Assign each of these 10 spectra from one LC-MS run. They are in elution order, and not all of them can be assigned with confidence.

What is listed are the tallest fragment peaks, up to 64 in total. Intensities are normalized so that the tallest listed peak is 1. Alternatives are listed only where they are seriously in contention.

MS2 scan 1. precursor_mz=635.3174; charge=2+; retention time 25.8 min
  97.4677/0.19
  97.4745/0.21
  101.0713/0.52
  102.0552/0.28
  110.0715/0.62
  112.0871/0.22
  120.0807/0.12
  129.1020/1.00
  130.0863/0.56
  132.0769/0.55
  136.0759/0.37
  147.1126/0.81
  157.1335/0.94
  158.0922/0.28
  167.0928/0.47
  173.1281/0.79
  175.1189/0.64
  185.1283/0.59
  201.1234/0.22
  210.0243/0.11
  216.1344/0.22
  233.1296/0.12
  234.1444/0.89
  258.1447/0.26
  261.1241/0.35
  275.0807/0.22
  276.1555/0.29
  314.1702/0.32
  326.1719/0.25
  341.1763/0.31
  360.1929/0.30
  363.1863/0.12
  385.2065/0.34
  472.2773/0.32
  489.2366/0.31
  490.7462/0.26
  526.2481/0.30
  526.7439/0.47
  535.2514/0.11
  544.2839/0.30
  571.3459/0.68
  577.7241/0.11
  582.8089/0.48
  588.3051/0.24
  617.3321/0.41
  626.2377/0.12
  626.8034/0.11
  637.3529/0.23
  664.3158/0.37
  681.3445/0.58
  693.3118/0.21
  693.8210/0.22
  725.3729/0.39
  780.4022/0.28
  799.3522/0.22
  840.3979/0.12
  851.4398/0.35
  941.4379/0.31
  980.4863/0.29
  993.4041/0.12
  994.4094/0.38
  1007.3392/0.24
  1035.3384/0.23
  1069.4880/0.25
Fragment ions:
mz,ion
175.1189,y1 +R
588.3051,y5
725.3729,y6 +H
363.1863,y6++
840.3979,y7 +D
941.4379,y8 +T
1069.4880,y9 +Q
535.2514,y9++
201.1234,b2 +TV
158.0922,y1-NH3
526.2481,y9-H2O++
526.7439,y9-NH3++
664.3158,b6-H2O
173.1281,a2
626.8034,p-NH3++
101.0713,immonium Q
110.0715,immonium H
112.0871,immonium R-NH3
Best hit: TVQTDHNAVQ[+0.9840]R
Confidence: 60%
Next best: TVQTDHN[+0.9840]AVQR - 25%; anything else - 15%
These differ only in where the modification sits.
From protein: AP-1 complex subunit gamma-1 (Ap1g1, P22892)
Location: 335-345
Neutral mass: 1268.620 Da

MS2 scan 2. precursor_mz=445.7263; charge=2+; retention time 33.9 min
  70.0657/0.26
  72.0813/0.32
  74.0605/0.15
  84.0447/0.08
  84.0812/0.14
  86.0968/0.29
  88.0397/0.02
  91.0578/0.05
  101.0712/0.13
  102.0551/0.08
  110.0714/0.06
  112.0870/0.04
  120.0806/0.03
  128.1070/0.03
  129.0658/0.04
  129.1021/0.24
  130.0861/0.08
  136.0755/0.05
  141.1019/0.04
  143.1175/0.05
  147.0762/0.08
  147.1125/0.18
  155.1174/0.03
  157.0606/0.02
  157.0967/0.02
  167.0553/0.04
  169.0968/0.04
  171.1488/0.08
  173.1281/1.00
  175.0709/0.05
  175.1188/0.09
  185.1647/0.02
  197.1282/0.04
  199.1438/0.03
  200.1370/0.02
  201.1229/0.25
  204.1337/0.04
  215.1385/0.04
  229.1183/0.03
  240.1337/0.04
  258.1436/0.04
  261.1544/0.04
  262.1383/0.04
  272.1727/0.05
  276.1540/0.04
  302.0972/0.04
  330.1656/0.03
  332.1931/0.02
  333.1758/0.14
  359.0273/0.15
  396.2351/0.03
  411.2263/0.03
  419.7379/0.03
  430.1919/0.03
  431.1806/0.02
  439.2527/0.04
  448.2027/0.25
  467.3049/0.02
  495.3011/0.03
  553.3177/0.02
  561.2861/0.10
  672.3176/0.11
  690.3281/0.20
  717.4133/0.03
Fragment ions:
mz,ion
147.1125,y1 +K
276.1540,y2 +E
333.1758,y3 +G
448.2027,y4 +N[+0.9840]
561.2861,y5 +I
690.3281,y6 +E
201.1229,b2 +TV
330.1656,b3 +E
129.1021,y1-H2O
130.0861,y1-NH3
258.1436,y2-H2O
430.1919,y4-H2O
431.1806,y4-NH3
672.3176,y6-H2O
74.0605,a1
173.1281,a2
229.1183,int(VE)
302.0972,int(N[+0.9840]GE)
72.0813,immonium V
84.0447,immonium E-H2O
84.0812,immonium K-NH3
86.0968,immonium L/I
102.0551,immonium E
Best hit: TVEIN[+0.9840]GEK
Confidence: 99%
Elemental formula: C37H63N9O16
Monoisotopic mass: 889.4393 Da
Error: -1.4 ppm
Bonds covered: 6 of 7
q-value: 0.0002
Neutral mass: 889.438 Da

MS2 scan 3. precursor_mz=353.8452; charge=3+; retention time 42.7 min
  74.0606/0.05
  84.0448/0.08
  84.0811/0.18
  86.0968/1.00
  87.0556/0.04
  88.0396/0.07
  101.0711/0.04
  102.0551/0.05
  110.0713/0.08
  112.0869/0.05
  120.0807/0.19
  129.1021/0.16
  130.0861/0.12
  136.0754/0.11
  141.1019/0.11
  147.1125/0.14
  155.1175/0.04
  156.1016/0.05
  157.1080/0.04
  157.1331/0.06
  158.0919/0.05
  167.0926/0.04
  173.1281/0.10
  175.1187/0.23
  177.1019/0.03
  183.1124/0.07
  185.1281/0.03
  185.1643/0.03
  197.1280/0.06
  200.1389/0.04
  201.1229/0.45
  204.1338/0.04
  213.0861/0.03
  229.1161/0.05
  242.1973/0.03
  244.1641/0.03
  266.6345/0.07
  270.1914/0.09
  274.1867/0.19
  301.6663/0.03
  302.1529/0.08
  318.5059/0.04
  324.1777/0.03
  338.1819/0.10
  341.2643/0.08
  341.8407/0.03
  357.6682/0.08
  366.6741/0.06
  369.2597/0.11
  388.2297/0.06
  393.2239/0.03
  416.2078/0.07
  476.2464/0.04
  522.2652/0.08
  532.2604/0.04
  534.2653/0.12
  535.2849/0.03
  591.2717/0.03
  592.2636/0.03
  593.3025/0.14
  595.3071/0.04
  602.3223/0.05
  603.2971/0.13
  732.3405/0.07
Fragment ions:
mz,ion
175.1187,y1 +R
338.1819,y2 +Y
532.2604,y3 +H[+57.0215]
266.6345,y3++
603.2971,y4 +A
302.1529,y4++
732.3405,y5 +E
366.6741,y5++
416.2078,y6++ +V
229.1161,b2 +DI
157.1080,y1-H2O
158.0919,y1-NH3
357.6682,y5-H2O++
88.0396,a1
201.1229,a2
84.0448,immonium E-H2O
86.0968,immonium L/I
102.0551,immonium E
110.0713,immonium H
112.0869,immonium R-NH3
136.0754,immonium Y
Best hit: DIVEAH[+57.0215]YR
Confidence: 90%
Elemental formula: C46H70N14O15
Monoisotopic mass: 1058.5145 Da
Error: -0.7 ppm
Bonds covered: 6 of 7
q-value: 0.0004
Neutral mass: 1058.514 Da

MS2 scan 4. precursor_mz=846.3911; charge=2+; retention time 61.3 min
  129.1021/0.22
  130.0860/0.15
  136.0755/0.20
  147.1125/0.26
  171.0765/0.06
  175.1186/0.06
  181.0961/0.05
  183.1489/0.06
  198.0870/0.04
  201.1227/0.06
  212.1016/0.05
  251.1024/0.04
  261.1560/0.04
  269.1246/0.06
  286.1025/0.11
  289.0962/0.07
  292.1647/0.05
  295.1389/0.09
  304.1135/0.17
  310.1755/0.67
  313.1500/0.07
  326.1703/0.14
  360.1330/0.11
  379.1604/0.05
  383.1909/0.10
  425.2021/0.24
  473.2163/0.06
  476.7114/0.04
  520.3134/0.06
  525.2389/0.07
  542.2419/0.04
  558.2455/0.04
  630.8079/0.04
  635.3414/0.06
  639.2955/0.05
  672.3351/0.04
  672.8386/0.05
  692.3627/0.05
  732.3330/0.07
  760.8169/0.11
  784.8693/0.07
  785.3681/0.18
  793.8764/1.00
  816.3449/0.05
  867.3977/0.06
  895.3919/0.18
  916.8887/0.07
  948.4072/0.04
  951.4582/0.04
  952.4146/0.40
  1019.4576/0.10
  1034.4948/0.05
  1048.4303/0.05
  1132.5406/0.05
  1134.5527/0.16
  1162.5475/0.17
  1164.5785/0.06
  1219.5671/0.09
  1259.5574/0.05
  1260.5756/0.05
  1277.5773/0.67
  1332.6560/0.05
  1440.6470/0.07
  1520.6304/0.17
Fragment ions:
mz,ion
147.1125,y1 +K
1019.4576,y9
1132.5406,y10 +I
1219.5671,y11 +S
1332.6560,y12 +L
289.0962,b2 +[+57.0215]-AC[+57.0215]
360.1330,b3 +A
473.2163,b4 +L
129.1021,y1-H2O
130.0860,y1-NH3
542.2419,b5-H2O
1259.5574,b11-NH3
Best hit: [+57.0215]-AC[+57.0215]ALSIAESC[+57.0215]RPGDK
Confidence: 35%
Next best: anything else - 65%
Neutral mass: 1690.768 Da

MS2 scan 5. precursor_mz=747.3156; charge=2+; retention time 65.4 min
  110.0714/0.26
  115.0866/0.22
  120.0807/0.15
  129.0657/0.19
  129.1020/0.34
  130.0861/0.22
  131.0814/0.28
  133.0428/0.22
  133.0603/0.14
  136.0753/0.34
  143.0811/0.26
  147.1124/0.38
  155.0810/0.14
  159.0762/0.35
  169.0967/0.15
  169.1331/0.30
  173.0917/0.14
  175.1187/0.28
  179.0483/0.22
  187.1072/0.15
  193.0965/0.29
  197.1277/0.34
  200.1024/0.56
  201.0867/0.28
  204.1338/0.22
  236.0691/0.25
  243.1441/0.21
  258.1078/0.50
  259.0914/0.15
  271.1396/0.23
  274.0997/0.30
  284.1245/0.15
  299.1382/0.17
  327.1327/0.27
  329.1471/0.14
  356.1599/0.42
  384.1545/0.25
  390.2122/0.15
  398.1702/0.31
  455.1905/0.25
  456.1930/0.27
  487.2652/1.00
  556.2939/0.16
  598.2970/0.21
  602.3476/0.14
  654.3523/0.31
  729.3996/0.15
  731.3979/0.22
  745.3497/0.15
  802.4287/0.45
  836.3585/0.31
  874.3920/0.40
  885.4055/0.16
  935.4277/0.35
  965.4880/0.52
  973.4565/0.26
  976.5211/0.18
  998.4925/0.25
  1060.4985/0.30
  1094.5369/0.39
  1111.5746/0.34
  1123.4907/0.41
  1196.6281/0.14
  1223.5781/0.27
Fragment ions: none
Best hit: no reliable match
Neutral mass: 1492.617 Da

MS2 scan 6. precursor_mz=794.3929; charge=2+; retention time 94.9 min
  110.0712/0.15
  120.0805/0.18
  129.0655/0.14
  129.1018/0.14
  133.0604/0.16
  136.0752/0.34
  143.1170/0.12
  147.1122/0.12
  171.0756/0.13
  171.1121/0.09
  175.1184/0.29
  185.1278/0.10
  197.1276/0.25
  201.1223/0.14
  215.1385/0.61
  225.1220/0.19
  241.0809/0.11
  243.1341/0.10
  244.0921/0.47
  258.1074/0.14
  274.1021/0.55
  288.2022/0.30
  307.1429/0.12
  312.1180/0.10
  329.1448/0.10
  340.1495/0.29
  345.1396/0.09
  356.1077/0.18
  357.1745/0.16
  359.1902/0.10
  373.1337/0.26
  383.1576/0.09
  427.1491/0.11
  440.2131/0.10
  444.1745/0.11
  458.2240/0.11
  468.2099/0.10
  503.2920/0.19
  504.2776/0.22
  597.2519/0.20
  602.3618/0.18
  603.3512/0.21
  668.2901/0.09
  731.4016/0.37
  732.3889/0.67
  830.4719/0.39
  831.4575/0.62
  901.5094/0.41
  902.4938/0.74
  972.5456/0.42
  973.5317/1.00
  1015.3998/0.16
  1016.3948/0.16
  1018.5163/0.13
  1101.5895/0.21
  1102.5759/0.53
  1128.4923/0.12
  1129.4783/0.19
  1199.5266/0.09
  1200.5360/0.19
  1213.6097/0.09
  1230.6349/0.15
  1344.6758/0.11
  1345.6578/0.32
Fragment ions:
mz,ion
175.1184,y1 +R
288.2022,y2 +L
504.2776,y4 +SQ[+0.9840]
603.3512,y5 +V
732.3889,y6 +E
831.4575,y7 +V
902.4938,y8 +A
973.5317,y9 +A
1102.5759,y10 +E
1230.6349,y11 +Q
1345.6578,y12 +D
243.1341,b2 +EI
1213.6097,y11-NH3
225.1220,b2-H2O
340.1495,b3-H2O
468.2099,b4-H2O
597.2519,b5-H2O
668.2901,b6-H2O
215.1385,a2
143.1170,int(AV-CO)
171.1121,int(AV)
244.0921,int(DQ)
258.1074,int(QE)
329.1448,int(QEA)
357.1745,int(IDQ)
373.1337,int(DQE)
444.1745,int(DQEA)
Best hit: EIDQEAAVEVSQ[+0.9840]LR
Confidence: 90%
Elemental formula: C66H110N18O27
Monoisotopic mass: 1586.7788 Da
Error: -4.7 ppm
Bonds covered: 11 of 13
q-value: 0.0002
From protein: Cytochrome b-c1 complex subunit Rieske, mitochondrial (Uqcrfs1, Q9CR68)
Location: 183-196
Neutral mass: 1586.771 Da

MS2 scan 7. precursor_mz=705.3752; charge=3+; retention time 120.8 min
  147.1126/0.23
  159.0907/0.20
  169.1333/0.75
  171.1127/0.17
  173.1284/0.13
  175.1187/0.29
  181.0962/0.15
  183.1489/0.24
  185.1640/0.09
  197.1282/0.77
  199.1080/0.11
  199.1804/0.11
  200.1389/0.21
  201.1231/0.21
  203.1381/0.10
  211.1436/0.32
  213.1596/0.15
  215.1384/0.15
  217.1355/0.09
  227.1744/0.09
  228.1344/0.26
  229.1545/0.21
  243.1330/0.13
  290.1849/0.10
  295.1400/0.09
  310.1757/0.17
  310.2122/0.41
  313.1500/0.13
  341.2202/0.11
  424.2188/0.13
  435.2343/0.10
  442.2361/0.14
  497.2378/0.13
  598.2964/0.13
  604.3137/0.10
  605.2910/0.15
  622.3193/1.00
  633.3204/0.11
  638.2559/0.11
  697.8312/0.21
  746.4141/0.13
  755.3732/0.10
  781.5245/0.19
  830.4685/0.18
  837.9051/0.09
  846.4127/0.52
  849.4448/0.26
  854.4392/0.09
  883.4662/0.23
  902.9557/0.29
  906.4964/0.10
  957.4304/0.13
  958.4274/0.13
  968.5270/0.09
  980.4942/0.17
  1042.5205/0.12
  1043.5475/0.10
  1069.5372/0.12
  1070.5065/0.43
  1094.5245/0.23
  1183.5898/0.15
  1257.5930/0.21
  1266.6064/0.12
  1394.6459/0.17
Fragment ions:
mz,ion
147.1126,y1 +K
310.1757,y2 +Y
424.2188,y3 +N
622.3193,y5 +PT
849.4448,y8 +GGI
980.4942,y9 +M
1094.5245,y10 +N
1257.5930,y11 +Y
1394.6459,y12 +H
697.8312,y12++
846.4127,y15++ +PTV
902.9557,y16++ +L
211.1436,b2 +IP
310.2122,b3 +V
604.3137,y5-H2O
605.2910,y5-NH3
837.9051,y15-NH3++
183.1489,a2
228.1344,int(GGI)
295.1400,int(PTN-H2O)
313.1500,int(PTN)
435.2343,int(PTVH)
598.2964,int(PTVHY)
Best hit: IPVLPTVHYNMGGIPTNYK
Confidence: 99%
Elemental formula: C98H152N24O26S
Monoisotopic mass: 2113.1030 Da
Error: +0.3 ppm
Bonds covered: 12 of 18
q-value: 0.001
From protein: Succinate dehydrogenase [ubiquinone] flavoprotein subunit, mitochondrial (Sdha, Q8K2B3)
Location: 400-418
Neutral mass: 2113.104 Da

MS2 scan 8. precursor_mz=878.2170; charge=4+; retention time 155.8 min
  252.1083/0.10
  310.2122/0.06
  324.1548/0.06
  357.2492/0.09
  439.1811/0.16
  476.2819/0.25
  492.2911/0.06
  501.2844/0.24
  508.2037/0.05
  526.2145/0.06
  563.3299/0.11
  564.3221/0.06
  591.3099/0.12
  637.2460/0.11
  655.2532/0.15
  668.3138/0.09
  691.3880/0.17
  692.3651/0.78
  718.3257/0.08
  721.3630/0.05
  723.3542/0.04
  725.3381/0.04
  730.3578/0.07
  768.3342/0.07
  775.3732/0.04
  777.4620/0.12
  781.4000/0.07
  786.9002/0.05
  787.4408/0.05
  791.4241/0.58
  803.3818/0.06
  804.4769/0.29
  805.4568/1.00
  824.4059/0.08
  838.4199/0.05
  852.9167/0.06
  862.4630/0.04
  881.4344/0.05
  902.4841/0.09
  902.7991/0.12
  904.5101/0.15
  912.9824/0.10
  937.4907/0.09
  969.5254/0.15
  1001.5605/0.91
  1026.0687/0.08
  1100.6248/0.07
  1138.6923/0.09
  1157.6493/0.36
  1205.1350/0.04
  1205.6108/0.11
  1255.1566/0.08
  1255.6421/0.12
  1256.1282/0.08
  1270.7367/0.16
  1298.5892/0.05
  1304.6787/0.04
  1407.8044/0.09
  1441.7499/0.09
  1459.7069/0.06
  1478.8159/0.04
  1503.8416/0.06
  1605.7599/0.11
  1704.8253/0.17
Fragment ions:
mz,ion
476.2819,y4
591.3099,y5 +D
791.4241,y7 +VT
904.5101,y8 +I
1001.5605,y9 +P
501.2844,y9++
1100.6248,y10 +V
1157.6493,y11 +G
1270.7367,y12 +L
1407.8044,y13 +H
1478.8159,y14 +A
862.4630,y16++ +NM
912.9824,y17++ +T
969.5254,y18++ +I
1026.0687,y19++ +I
1256.1282,y23++
1304.6787,y24++ +P
492.2911,b4
563.3299,b5 +A
692.3651,b6 +Q[+0.9840]
805.4568,b7 +I
1459.7069,b13
730.3578,b13++
786.9002,b14++ +I
1205.6108,b22++
1255.1566,b23++ +V
787.4408,b7-H2O
777.4620,a7
310.2122,int(VPI)
324.1548,int(PPE)
439.1811,int(PPED)
526.2145,int(PPEDS)
655.2532,int(PPEDSE)
Best hit: LIQHAQ[+0.9840]IPPEDSEIITNMAHLGVPIVTDSTLR
Confidence: 25%
Next best: LIQHAQIPPEDSEIITNMAHLGVPIVTDSTLR picked at isotope +1 - 10%; anything else - 65%
A deamidated peptide is hard to tell from a heavier isotope of the unmodified one.
Neutral mass: 3508.839 Da

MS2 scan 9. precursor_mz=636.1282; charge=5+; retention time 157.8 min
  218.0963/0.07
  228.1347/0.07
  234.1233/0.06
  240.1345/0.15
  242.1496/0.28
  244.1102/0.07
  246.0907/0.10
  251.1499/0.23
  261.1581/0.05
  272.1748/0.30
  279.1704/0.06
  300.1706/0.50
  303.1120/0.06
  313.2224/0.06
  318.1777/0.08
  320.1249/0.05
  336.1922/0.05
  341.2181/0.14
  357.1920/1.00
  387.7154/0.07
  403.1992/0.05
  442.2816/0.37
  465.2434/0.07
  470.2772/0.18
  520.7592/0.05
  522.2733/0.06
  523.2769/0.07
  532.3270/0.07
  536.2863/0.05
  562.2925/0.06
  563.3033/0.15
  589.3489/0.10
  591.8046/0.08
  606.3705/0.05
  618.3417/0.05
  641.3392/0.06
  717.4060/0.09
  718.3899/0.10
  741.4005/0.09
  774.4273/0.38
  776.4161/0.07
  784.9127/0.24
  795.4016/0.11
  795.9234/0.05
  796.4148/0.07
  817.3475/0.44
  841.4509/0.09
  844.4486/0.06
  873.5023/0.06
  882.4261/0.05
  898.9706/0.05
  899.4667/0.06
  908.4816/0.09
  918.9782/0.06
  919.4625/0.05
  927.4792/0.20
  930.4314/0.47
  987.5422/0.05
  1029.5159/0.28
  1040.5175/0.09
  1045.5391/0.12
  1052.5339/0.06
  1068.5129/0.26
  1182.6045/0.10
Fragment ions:
mz,ion
318.1777,y3 +NGK
465.2434,y4 +F
536.2863,y5 +A
795.4016,y8 +STA
908.4816,y9 +L
1045.5391,y10 +H
523.2769,y10++
1182.6045,y11 +H
591.8046,y11++
641.3392,y12++ +V
741.4005,y14++ +SL
784.9127,y15++ +S
841.4509,y16++ +I
898.9706,y17++ +D
927.4792,y18++ +G
1029.5159,y20++ +GF
251.1499,b2 +IH
532.3270,b5 +PLA
589.3489,b6 +G
717.4060,b7 +Q
774.4273,b8 +G
387.7154,b8++
873.5023,b9 +V
987.5422,b10 +N
918.9782,y18-NH3++
882.4261,b18-H2O++
242.1496,int(LAG)
303.1120,int(NMG)
320.1249,int(FGD)
899.4667,y17++ 13C
Best hit: IHPLAGQGVNMGFGDISSLVHHLSTAAFNGK picked at isotope +1
Confidence: 98%
Elemental formula: C141H219N41O41S
Monoisotopic mass: 3174.6033 Da
Bonds covered: 21 of 30
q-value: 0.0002
From protein: Ubiquinone biosynthesis monooxygenase COQ6, mitochondrial (Coq6, Q8R1S0)
Location: 379-409
Neutral mass: 3175.605 Da (M+1 peak)

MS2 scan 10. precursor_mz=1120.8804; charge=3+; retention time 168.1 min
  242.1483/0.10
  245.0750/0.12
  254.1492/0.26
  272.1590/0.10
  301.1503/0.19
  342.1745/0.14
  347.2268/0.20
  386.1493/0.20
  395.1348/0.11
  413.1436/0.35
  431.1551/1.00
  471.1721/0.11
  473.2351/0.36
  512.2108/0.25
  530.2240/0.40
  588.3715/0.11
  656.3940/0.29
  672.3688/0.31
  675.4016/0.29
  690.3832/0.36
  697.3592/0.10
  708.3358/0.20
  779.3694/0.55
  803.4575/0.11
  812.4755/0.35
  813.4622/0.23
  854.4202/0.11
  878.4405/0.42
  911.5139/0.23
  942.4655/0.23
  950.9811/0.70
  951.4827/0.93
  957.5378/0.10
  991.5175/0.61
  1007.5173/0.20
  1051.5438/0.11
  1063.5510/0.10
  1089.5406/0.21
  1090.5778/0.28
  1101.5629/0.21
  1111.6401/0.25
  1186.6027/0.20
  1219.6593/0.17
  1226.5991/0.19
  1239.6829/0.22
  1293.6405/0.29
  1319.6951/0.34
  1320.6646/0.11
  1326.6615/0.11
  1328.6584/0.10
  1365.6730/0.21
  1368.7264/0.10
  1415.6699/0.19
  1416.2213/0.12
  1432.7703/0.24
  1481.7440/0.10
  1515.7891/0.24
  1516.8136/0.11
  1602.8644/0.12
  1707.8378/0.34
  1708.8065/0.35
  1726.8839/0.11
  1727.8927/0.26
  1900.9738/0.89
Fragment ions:
mz,ion
347.2268,y3 +SLK
588.3715,y5 +LQ
675.4016,y6 +S
812.4755,y7 +H
911.5139,y8 +V
1111.6401,y10 +SI
1239.6829,y11 +Q
1368.7264,y12 +E
1515.7891,y13 +F
1900.9738,y16 +PC[+57.0215]Q
950.9811,y16++
1007.5173,y17++ +L
1101.5629,y19++ +TS
1186.6027,y21++ +GL
1365.6730,y24++ +DNE
245.0750,b2 +ED
431.1551,b3 +W
530.2240,b4 +V
942.4655,y16-NH3++
413.1436,b3-H2O
512.2108,b4-H2O
242.1483,int(LQ)
254.1492,int(GLT-H2O)
272.1590,int(GLT)
386.1493,int(PC[+57.0215]Q)
951.4827,y16++ 13C
Best hit: EDWVVDNEGLTSLPC[+57.0215]QFEQSIVHSLQSLK picked at isotope +2
Confidence: 98%
Elemental formula: C147H228N38O50S
Monoisotopic mass: 3357.6187 Da
Bonds covered: 17 of 28
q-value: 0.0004
From protein: Exocyst complex component 2 (Exoc2, Q9D4H1)
Location: 605-633
Neutral mass: 3359.619 Da (M+2 peak)

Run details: Source species: Mus musculus. Recorded for this sample: genotype: wild type. Digestion: trypsin. How were the spectra acquired? On Q Exactive Plus, using HCD.